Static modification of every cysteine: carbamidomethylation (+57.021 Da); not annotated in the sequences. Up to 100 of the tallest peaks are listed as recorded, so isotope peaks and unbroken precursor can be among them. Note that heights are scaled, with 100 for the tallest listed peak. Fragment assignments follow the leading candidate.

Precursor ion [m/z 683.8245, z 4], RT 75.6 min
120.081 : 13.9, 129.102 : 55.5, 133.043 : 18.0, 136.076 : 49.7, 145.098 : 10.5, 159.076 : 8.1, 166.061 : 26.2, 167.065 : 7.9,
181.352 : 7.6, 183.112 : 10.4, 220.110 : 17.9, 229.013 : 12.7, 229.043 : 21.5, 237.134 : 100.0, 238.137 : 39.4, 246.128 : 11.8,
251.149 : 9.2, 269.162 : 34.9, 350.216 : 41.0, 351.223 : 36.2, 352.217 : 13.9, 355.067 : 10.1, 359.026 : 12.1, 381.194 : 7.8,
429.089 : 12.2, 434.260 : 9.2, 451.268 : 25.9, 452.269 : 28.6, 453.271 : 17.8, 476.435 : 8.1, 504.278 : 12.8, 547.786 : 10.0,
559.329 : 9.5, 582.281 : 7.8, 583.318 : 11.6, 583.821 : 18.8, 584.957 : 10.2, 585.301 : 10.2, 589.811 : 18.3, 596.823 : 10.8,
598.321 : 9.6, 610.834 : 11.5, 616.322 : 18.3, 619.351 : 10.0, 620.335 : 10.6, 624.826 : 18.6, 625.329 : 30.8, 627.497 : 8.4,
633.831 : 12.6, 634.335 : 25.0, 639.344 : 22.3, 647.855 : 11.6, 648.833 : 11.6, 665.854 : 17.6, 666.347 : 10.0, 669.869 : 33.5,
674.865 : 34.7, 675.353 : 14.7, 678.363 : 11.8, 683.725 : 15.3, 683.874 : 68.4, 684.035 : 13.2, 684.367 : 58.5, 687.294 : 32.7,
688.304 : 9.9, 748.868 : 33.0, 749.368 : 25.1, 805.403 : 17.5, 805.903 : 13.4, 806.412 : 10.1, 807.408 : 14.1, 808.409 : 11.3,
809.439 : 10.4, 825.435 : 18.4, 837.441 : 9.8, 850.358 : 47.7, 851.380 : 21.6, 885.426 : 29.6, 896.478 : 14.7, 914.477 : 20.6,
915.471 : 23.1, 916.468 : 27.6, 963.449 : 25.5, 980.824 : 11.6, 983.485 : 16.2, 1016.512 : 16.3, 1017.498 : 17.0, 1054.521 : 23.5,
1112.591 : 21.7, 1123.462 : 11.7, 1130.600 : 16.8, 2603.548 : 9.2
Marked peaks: 269.162 y2, 983.485 y9, 1054.521 y10, 648.833 y12++, 748.868 y14++, 805.403 y15++, 885.426 y16++, 687.294 b6, 850.358 b7, 963.449 b8, 1123.462 b9, 251.149 y2-H2O, 133.043 immonium C(cam), 136.076 immonium Y, 749.368 y14++ 13C, 805.903 y15++ 13C, 806.412 y15++ 13C2
Candidates:
* KNDEAEYICIAENKAGEQDATIHL: highly likely
Molecular formula: C115H182N32O43S
Theoretical neutral mass: 2731.2759 Da
Mass error: -2.6 ppm
Share of listed intensity explained: 22%
Backbone bonds with an ion: 9 of 23
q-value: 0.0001
Protein match: Neural cell adhesion molecule 1 (NCAM1, P13591)
Taxon: Homo sapiens
Observed mass: 2731.269 Da

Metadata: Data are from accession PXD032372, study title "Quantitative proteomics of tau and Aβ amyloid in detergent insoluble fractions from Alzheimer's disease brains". Sample source (organism): Homo sapiens. Protein cleavage by Lys-N. Spectra were recorded on Orbitrap Eclipse using HCD fragmentation.